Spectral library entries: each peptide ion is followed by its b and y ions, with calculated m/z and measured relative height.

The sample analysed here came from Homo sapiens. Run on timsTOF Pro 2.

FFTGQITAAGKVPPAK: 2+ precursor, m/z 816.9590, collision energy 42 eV
1237.7263,45.0 <y13>
1221.6626,70.3 <b12>
1052.6462,73.6 <y11>
939.5622,79.1 <y10>
937.4778,54.9 <b9>
838.5145,54.9 <y9>
795.4036,58.3 <b7>
767.4774,81.3 <y8>
696.4403,63.7 <y7>
694.3559,67.0 <b6>
581.2719,74.7 <b5>
453.2133,84.6 <b4>
412.2554,100.0 <y4>
396.1918,49.4 <b3>
315.2027,51.7 <y3>

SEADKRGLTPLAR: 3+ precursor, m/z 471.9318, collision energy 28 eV
663.8781,97.1 <y12++>
620.3383,73.2 <b12++>
599.3568,100.0 <y11++>
563.8382,60.4 <y10++>
506.3247,61.6 <y9++>
456.2929,29.1 <y4>
403.1460,41.9 <b4>
359.2401,31.4 <y3>

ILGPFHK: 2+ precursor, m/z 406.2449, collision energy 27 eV
698.3984,100.0 <y6>
585.3143,78.5 <y5>
528.2929,92.5 <y4>
431.2401,88.2 <y3>
284.1717,86.0 <y2>

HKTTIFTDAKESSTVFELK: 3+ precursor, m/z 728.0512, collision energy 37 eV
1601.8058,27.8 <y14>
1547.7700,21.7 <b14>
1238.6627,15.0 <y11>
1167.6256,10.8 <y10>
1039.5306,32.5 <y9>
1023.0437,45.9 <y18++>
1015.5208,36.1 <b9>
961.9783,36.1 <b17++>
958.9962,54.1 <y17++>
944.4836,24.7 <b8>
910.4880,9.3 <y8>
908.4724,19.1 <y16++>
897.4570,51.6 <b16++>
857.9485,36.6 <y15++>
823.9229,54.1 <b15++>
823.4560,37.6 <y7>
801.4065,44.8 <y14++>
736.4240,19.6 <y6>
728.4090,32.0 <b6>
727.8723,84.5 <y13++>
680.3488,37.1 <b12++>
636.8328,100.0 <b11++>
635.3763,35.6 <y5>
619.8350,35.6 <y11++>
584.3164,30.9 <y10++>
581.3406,43.8 <b5>
572.3115,60.3 <b10++>
508.2640,51.0 <b9++>
472.7455,60.8 <b8++>
389.2395,27.3 <y3>
266.1612,44.3 <b2>
260.1969,45.9 <y2>

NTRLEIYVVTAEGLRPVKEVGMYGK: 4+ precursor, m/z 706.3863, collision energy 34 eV
1562.8359,2.5 <y14>
1189.6576,10.7 <b10>
1107.5867,14.4 <y10>
1105.1061,3.1 <y20++>
1088.6099,21.5 <b9>
1048.5641,12.7 <y19++>
989.5414,52.5 <b8>
967.0324,31.1 <y18++>
917.4982,35.6 <y17++>
911.4655,14.1 <y8>
890.4730,100.0 <b7>
867.9640,66.4 <y16++>
858.4756,14.7 <b15++>
817.4402,51.1 <y15++>
783.3705,19.5 <y7>
781.9216,35.9 <y14++>
727.4097,42.9 <b6>
717.4003,18.1 <y13++>
688.8896,26.3 <y12++>
654.3279,17.8 <y6>
632.3475,36.7 <y11++>
614.3256,31.9 <b5>
595.3324,20.6 <b10++>
555.2595,24.0 <y5>
544.8086,12.7 <b9++>
498.2381,14.1 <y4>
495.2744,34.5 <b8++>
445.7402,52.5 <b7++>
367.1976,29.9 <y3>
364.2085,17.5 <b6++>

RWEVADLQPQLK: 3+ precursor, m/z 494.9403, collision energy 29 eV
998.5054,61.1 <b8>
870.4468,78.7 <b7>
841.4778,76.9 <y7>
757.3628,81.5 <b6>
726.4509,91.7 <y6>
642.3358,68.5 <b5>
613.3668,100.0 <y5>
571.2987,94.4 <b4>
485.3082,98.1 <y4>
472.2303,73.1 <b3>
388.2554,68.5 <y3>

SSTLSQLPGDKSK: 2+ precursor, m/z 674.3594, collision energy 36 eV
1173.6473,18.5 <y11>
1072.5997,42.2 <y10>
959.5156,37.0 <y9>
872.4836,29.4 <y8>
744.4250,70.6 <y7>
717.3777,15.6 <b7>
631.3409,100.0 <y6>
604.2937,16.1 <b6>
534.2882,39.3 <y5>
476.2351,5.2 <b5>
389.2031,43.1 <b4>

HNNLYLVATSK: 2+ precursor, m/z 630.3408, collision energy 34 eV
1122.6154,53.3 <y10>
1113.5687,13.9 <b10>
1026.5367,35.0 <b9>
1008.5724,67.9 <y9>
925.4890,25.5 <b8>
894.5295,43.1 <y8>
854.4519,45.3 <b7>
781.4454,59.9 <y7>
755.3835,80.3 <b6>
642.2994,58.4 <b5>
618.3821,100.0 <y6>
505.2980,68.6 <y5>
479.2361,81.7 <b4>
406.2296,89.8 <y4>
366.1520,64.9 <b3>
335.1925,59.1 <y3>
252.1091,35.0 <b2>
234.1448,38.7 <y2>

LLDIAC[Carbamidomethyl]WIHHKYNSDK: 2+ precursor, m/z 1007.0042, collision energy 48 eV
1558.7219,41.7 <y12>
1487.6848,37.0 <y11>
1327.6542,7.1 <y10>
1141.5748,50.4 <y9>
1122.5764,56.7 <b9>
1028.4908,36.2 <y8>
985.5176,53.6 <b8>
891.4319,49.6 <y7>
872.4335,46.5 <b7>
754.3730,35.4 <y6>
686.3542,38.6 <b6>
626.2780,43.3 <y5>
526.3235,55.9 <b5>
463.2147,100.0 <y4>
349.1718,60.6 <y3>
342.2024,42.5 <b3>

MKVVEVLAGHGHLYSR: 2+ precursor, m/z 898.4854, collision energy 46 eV
1338.6913,48.0 <y12>
1209.6487,43.3 <y11>
1110.5803,59.0 <y10>
1064.5922,35.4 <b10>
997.4962,33.1 <y9>
926.4591,48.0 <y8>
870.5117,81.9 <b8>
799.4746,48.8 <b7>
732.3787,55.1 <y6>
686.3906,52.7 <b6>
675.3573,55.1 <y5>
587.3221,100.0 <b5>
538.2984,38.6 <y4>
458.2795,88.2 <b4>
262.1510,70.1 <y2>

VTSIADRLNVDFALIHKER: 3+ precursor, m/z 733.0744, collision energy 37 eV
1402.7325,47.2 <b13>
1184.6270,44.1 <b11>
1128.6160,7.9 <y9>
1069.6000,22.8 <b10>
1049.5739,54.3 <y18++>
1013.5891,33.9 <y8>
999.0500,100.0 <y17++>
970.5316,37.0 <b9>
955.5340,61.4 <y16++>
898.9919,76.4 <y15++>
866.5207,48.0 <y7>
863.4734,67.7 <y14++>
795.4835,50.4 <y6>
758.4119,69.3 <b14++>
682.3995,35.4 <y5>
592.8171,58.3 <b11++>
569.3154,59.0 <y4>
507.2982,59.0 <y8++>
432.2565,66.9 <y3>
398.2454,67.7 <y6++>

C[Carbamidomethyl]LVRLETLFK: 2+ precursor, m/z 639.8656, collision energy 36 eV
1132.6183,26.2 <b9>
985.5499,100.0 <b8>
906.5407,31.5 <y7>
872.4658,61.1 <b7>
771.4182,50.3 <b6>
642.3755,14.8 <b5>
508.3130,24.2 <y4>
407.2653,17.4 <y3>
294.1812,46.3 <y2>

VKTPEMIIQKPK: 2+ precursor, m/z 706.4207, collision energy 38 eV
1184.6708,43.1 <y10>
1168.6759,56.9 <b10>
1083.6230,100.0 <y9>
986.5703,57.8 <y8>
857.5277,48.6 <y7>
799.4382,34.9 <b7>
726.4872,21.1 <y6>
613.4032,49.5 <y5>
555.3137,61.5 <b5>
500.3191,48.6 <y4>
372.2605,49.5 <y3>
329.2183,74.3 <b3>
244.1656,56.0 <y2>
228.1707,67.9 <b2>